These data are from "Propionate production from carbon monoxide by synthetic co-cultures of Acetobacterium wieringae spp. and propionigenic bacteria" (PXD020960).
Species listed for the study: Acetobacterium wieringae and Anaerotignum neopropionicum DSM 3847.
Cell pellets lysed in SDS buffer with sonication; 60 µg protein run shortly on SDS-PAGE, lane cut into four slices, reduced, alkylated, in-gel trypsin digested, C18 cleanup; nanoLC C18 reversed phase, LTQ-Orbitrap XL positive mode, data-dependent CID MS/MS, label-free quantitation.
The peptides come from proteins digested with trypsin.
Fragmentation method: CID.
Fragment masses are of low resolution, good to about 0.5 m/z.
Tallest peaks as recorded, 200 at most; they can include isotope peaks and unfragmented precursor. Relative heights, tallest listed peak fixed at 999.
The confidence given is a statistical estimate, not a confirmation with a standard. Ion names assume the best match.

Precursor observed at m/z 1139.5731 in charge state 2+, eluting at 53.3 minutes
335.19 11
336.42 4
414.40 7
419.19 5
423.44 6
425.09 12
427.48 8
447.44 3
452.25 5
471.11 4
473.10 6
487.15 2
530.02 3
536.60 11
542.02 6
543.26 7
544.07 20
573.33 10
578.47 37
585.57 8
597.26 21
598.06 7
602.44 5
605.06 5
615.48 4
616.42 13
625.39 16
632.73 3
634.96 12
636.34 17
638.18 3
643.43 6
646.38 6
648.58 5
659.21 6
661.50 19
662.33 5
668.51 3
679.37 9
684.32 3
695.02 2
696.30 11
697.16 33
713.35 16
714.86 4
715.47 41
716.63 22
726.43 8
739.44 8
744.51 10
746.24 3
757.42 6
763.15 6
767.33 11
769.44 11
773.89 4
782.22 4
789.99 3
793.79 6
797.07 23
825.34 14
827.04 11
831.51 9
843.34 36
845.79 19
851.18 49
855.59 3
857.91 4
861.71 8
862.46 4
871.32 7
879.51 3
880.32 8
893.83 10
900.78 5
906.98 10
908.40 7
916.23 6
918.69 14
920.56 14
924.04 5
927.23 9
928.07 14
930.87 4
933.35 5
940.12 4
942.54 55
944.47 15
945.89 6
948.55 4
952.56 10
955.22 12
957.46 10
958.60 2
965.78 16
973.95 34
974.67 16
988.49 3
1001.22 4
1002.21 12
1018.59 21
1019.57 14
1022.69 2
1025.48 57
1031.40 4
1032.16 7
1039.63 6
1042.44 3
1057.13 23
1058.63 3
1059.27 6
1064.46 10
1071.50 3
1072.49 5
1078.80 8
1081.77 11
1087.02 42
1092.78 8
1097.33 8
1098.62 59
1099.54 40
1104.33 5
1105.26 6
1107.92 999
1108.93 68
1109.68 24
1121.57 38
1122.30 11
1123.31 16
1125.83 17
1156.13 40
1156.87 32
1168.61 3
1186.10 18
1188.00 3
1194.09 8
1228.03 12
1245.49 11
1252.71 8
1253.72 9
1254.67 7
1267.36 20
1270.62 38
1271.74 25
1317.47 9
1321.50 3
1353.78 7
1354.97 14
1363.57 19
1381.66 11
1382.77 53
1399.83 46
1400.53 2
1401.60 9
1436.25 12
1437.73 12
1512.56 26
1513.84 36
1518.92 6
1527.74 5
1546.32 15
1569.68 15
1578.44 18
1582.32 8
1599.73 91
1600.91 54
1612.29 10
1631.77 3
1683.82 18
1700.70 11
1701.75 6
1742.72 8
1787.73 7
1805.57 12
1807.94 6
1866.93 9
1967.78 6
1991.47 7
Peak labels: 715.47 = y6, 843.34 = y7, 1270.62 = y11, 1399.83 = y12, 1599.73 = y14, 973.95 = y17^2+, 1382.77 = y12-NH3, 1087.02 = y19-H2O^2+, 716.63 = y6 iso1, 1271.74 = y11 iso1, 1600.91 = y14 iso1
Best hit: SEDM[Oxidation]VTSIEDVVNKLEGQLR
Confidence: high, 98%
Other candidates: none close
Chemical formula: C94H160N26O37S; Intensity explained: 14%; Backbone bonds with an ion: 6 of 19; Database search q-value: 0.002; Protein: Ribosome hibernation promoting factor (raiA, A0A1F2PKE6); Position in protein: 67-86; Taxon: Acetobacterium wieringae